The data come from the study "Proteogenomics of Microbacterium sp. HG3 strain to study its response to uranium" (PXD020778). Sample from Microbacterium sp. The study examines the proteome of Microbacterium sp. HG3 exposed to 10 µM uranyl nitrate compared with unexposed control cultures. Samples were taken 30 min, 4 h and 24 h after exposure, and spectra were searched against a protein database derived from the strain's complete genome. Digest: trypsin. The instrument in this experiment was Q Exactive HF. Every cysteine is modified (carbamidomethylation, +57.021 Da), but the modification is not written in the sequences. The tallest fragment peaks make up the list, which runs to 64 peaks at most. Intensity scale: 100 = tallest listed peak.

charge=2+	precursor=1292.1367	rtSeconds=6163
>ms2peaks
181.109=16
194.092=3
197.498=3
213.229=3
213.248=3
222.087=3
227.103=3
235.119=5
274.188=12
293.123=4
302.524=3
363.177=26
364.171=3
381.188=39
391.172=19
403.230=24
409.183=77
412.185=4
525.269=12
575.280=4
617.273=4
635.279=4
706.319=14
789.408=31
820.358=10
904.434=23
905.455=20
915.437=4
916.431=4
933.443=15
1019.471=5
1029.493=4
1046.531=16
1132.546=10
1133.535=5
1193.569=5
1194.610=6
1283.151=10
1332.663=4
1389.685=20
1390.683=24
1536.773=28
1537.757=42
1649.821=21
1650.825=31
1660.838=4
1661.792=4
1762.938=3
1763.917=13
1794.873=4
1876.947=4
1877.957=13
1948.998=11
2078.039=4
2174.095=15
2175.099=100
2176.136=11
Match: unknown